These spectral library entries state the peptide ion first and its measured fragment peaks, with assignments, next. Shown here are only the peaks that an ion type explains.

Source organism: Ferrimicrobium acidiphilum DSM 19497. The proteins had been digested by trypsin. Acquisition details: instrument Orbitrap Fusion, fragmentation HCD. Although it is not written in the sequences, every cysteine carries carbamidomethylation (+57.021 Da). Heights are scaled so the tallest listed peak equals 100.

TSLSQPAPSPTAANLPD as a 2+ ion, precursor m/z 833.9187
216.099/2 = int SQ,
231.098/100 = y2,
284.161/6 = b3-H2O,
302.171/2 = b3,
344.182/6 = y3,
353.181/2 = int PAPS,
371.192/3 = b4-H2O,
389.205/4 = b4,
455.222/2 = int PTAAN,
499.252/7 = b5-H2O,
500.242/3 = b5-NH3,
517.262/12 = b5,
525.267/4 = int PSPTAA,
551.280/3 = int PAPSPT,
568.310/7 = int PTAANL,
596.306/2 = b6-H2O,
667.343/5 = b7-H2O,
685.354/9 = b7,
798.402/5 = y8,
869.443/5 = b9,
965.461/3 = y10-NH3,
982.486/14 = y10,
1067.537/4 = b11,
1133.561/3 = y12-NH3,
1138.577/4 = b12,
1150.577/21 = y12,
1191.600/2 = b13-H2O,
1209.620/6 = b13,
1306.643/3 = b14-NH3,
1323.654/15 = b14,
1408.746/3 = a15,
1418.723/10 = b15-H2O,
1436.737/41 = b15
Confidence: secure, 99%